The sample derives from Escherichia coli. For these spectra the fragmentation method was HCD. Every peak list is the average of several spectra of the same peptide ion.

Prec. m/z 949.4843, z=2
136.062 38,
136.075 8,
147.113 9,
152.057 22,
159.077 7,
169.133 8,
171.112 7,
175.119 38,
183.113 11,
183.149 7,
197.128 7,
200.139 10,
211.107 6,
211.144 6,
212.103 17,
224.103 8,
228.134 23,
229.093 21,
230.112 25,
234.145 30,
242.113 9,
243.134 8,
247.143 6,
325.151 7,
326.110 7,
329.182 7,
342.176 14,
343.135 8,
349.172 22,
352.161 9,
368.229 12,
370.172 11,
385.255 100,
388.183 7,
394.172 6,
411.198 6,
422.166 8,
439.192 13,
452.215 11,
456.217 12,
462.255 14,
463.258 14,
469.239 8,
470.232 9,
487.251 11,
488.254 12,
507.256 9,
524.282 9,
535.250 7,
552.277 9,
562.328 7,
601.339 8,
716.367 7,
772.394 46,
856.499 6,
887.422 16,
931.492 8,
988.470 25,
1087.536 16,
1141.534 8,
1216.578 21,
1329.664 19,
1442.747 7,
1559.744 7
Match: LNNNLLEVTN[Deamidated]SGQDPLR 99%
Mods: deamidation on N10; Elemental formula: C79H132N24O30; Matched intensity: 50%; Species: Escherichia coli; Residues the ladder does not order: L1-N2, S11-D14, P15-L16
Fragment matches:
ion	m/z
y3	385.255
y7	772.394
y1	175.119
y9	988.470
b2	228.134
y11	1216.578
int NN	229.093
y12	1329.664
y10	1087.536
y8	887.422
b3	342.176
b4-17	439.192
b4	456.217
y3-17	368.229
a2	200.139
b5-17	552.277
int LE	243.134
int NNN	343.135
int PL-28	183.149
b3-17	325.151
y13	1442.747
b2-17	211.107
int PL	211.144